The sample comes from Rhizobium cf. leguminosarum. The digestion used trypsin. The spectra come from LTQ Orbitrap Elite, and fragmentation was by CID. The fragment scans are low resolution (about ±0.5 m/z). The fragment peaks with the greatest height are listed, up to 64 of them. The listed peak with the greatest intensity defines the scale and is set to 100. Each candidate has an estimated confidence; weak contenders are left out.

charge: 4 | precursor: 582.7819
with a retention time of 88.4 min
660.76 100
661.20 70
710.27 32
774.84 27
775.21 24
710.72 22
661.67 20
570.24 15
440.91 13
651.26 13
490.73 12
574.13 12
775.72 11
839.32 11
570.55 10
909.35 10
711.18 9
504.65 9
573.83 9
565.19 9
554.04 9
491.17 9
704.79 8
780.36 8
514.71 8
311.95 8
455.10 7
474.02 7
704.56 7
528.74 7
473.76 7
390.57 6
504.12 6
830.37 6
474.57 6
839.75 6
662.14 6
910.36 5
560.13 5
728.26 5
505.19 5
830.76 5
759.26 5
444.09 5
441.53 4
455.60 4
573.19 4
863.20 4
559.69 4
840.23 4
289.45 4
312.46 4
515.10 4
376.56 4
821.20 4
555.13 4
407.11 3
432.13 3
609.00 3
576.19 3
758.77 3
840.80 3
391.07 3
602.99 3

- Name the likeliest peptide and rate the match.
  FKDIFEEVYESEFKDQFK 99%

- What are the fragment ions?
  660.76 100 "y10^2+"
661.20 70 "none"
710.27 32 "y11^2+"
774.84 27 "y12^2+"
775.21 24 "none"
710.72 22 "none"
661.67 20 "none"
570.24 15 "y9-H2O^2+"
440.91 13 "y10^3+"
651.26 13 "b5"
490.73 12 "none"
574.13 12 "none"
775.72 11 "none"
839.32 11 "y13^2+"
570.55 10 "none"
909.35 10 "b7"
711.18 9 "none"
504.65 9 "b8^2+"
573.83 9 "none"
565.19 9 "none"
554.04 9 "none"
491.17 9 "none"
704.79 8 "none"
780.36 8 "b6"
514.71 8 "none"
311.95 8 "none"
455.10 7 "none"
474.02 7 "none"
704.56 7 "none"
528.74 7 "none"
473.76 7 "none"
390.57 6 "none"
504.12 6 "b4"
830.37 6 "none"
474.57 6 "none"
839.75 6 "none"
662.14 6 "none"
910.36 5 "b7 isotope"
560.13 5 "none"
728.26 5 "none"
505.19 5 "none"
830.76 5 "none"
759.26 5 "none"
444.09 5 "none"
441.53 4 "none"
455.60 4 "none"
573.19 4 "none"
863.20 4 "none"
559.69 4 "none"
840.23 4 "none"
289.45 4 "none"
312.46 4 "none"
515.10 4 "none"
376.56 4 "none"
821.20 4 "none"
555.13 4 "none"
407.11 3 "none"
432.13 3 "none"
609.00 3 "none"
576.19 3 "none"
758.77 3 "none"
840.80 3 "none"
391.07 3 "b3"
602.99 3 "none"

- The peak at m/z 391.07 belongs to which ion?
  The peak at m/z 391.07 belongs to b3, i.e. the first 3 residues (FKD), charge 1+.

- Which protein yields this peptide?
  Isocitrate dehydrogenase [NADP] (GGI64_000262, A0A7Z0DTX7, Rhizobium leguminosarum), residues 221 to 238 (not unique: other genes encoding it, 1).